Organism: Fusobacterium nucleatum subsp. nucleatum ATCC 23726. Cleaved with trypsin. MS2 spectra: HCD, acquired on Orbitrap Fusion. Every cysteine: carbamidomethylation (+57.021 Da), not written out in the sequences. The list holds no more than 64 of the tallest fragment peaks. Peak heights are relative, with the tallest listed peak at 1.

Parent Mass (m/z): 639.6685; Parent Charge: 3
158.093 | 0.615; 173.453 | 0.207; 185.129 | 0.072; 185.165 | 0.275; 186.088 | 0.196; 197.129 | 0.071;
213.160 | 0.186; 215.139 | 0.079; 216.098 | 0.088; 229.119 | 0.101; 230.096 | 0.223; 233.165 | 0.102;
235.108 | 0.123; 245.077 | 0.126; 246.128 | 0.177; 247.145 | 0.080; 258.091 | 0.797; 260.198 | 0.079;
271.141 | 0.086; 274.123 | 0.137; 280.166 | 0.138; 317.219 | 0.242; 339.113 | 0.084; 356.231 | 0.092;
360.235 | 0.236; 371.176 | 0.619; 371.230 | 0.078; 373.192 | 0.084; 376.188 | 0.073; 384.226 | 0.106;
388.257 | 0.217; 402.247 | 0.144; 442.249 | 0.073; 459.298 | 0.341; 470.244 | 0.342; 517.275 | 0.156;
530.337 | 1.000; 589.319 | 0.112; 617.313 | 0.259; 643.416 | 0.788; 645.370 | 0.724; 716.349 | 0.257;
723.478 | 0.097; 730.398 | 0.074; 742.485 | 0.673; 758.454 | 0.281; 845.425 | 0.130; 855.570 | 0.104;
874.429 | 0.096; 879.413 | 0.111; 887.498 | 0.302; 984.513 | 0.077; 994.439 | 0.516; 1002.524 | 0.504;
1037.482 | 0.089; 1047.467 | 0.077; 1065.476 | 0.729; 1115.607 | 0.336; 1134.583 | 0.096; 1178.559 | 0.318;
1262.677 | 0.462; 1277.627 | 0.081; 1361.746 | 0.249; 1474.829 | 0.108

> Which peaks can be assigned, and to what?
a2 158.09, b2 186.09, y3 360.24, int. PCI 371.18, int. CIV 373.19, int. FID 376.19, int. PCIV 470.24, y5 530.34, int. PCIVF 617.31, y6 645.37, int. PCIVFI 730.40, y7 758.45, y8 887.50, y9-H2O 984.51, y9 1002.52, y10 1115.61, y11 1262.68, y12 1361.75, y13 1474.83

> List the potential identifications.
NAPCIVFIDEIDAVGRK, confident, 99%